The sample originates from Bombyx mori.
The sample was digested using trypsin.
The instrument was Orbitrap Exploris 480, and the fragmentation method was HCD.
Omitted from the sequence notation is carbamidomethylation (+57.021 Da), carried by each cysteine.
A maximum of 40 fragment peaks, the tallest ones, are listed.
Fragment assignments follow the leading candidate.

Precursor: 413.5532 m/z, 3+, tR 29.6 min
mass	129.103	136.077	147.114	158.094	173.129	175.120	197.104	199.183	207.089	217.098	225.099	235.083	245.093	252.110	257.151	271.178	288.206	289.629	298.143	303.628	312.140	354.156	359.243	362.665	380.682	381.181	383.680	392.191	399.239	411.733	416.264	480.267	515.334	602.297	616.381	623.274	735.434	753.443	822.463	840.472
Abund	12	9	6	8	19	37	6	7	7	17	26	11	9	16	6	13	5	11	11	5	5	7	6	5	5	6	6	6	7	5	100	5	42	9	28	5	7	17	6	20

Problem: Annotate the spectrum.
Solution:
y1	175.120
y2	288.206
y3	359.243
y4	416.264
y5	515.334
y6	616.381
y7	753.443
y8	840.472
b5	623.274
b5²⁺	312.140
b6²⁺	362.665
y1-NH3	158.094
y2-NH3	271.178
y4-NH3	399.239
y7-H2O	735.434
y8-H2O	822.463
y8-H2O²⁺	411.733
y9-H2O²⁺	480.267
b2-NH3	245.093
b5-NH3²⁺	303.628
int. HS-CO	197.104
int. HS-H2O	207.089
int. HS	225.099
int. NH	252.110

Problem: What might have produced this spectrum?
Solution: FNHSHTVGALR
Estimated probability: 0.99

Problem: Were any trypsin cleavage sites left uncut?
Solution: No missed cleavages.